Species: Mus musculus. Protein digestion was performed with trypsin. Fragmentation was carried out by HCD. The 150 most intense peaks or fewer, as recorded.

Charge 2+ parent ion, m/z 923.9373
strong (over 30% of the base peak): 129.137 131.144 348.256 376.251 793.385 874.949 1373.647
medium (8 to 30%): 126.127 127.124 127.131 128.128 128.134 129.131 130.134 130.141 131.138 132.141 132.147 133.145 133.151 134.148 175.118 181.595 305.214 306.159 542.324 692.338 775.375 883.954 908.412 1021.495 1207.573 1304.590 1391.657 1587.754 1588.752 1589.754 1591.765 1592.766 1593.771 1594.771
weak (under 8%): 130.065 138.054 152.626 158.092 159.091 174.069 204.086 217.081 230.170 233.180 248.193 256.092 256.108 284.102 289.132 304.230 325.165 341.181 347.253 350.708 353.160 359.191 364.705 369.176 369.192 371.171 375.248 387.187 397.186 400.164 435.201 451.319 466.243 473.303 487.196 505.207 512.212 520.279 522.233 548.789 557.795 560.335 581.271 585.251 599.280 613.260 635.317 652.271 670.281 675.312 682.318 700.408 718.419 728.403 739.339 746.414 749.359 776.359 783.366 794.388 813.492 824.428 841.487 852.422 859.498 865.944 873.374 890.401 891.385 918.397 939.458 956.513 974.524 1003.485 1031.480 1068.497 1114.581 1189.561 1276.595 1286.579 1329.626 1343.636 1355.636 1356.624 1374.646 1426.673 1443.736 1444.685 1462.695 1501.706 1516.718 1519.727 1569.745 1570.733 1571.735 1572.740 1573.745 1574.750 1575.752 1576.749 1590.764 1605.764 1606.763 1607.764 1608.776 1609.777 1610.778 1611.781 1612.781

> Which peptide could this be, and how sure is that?
[TMTpro]-APS[Phospho]WIDTGLSEMR
Probability: 99%

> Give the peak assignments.
tag reporter at 126.127; tag reporter at 127.124; tag reporter at 127.131; tag reporter at 128.128; tag reporter at 128.134; tag reporter at 129.131; tag reporter at 129.137; tag reporter at 130.134; tag reporter at 130.141; tag reporter at 131.138; tag reporter at 131.144; tag reporter at 132.141; tag reporter at 132.147; tag reporter at 133.145; tag reporter at 133.151; tag reporter at 134.148; y1-NH3 at 158.092; immonium W at 159.091; y1 at 175.118; DT internal at 217.081; y2-NH3 at 289.132; intact tag at 305.214; y2 at 306.159; a1 at 348.256; TGLS internal at 359.191; b1 at 376.251; IDTG internal at 387.187; y3 at 435.201; b2 at 473.303; y4-NH3 at 505.207; y4 at 522.233; b3-H3PO4 at 542.324; y5 at 635.317; y6-NH3 at 675.312; y6 at 692.338; b4-H3PO4 at 728.403; y7-H2O at 775.375; y7-NH3 at 776.359; y7 at 793.385; y7 isotope at 794.388; b5-H3PO4 at 841.487; precursor-H3PO4++ at 874.949; y8-H2O at 890.401; y8-NH3 at 891.385; y8 at 908.412; b5 at 939.458; b6-H3PO4 at 956.513; y9-H2O at 1003.485; y9 at 1021.495; b8-H3PO4 at 1114.581; y10-H2O at 1189.561; y10 at 1207.573; y11-H3PO4 at 1276.595; y12-H3PO4 at 1373.647; y12-H3PO4 isotope at 1374.646; b11-H3PO4 at 1443.736

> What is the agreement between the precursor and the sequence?
The calculated m/z comes out at 923.9401, for an error of -3.1 ppm.

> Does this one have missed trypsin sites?
No missed cleavages.

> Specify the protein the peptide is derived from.
Alpha-crystallin B chain (Cryab, P23927), residues 57 to 69.

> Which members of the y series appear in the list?
y1, y2, y3, y4, y5, y6, y7, y8, y9 and y10.